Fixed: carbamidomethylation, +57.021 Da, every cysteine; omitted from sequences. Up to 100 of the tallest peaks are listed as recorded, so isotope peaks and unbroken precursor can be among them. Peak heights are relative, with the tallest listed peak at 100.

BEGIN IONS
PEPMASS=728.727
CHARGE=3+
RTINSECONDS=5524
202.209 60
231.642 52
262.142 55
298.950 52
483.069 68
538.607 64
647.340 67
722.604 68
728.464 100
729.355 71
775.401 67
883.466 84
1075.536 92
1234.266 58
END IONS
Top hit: REEQIVQLLNSVQAK[Lactyl]NDK
Estimated confidence: 30%
Also possible: REEQIVQLLNSVQAKNDK[Lactyl] (confidence 5%); something unlisted (confidence 65%)
The peaks do not settle the modification site.
Measured neutral mass: 2183.159 Da
Peak assignments (first sequence):
y9+ 1075.54
b7+ 883.47
y5+ 647.34
y6+ 775.40
y2+ 262.14

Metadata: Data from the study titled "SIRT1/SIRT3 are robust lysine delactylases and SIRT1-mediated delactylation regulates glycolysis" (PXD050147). The sample originates from Homo sapiens. Experimental condition: strain: HepG2; material: cells; health: hepatoblastoma; genotype: SIRT1 knockout; extract: lysine lactylation peptide enrichment (pan anti-Kla). Peptides were produced with trypsin as the protease. Fragmentation was carried out by HCD, with Q Exactive HF as the instrument.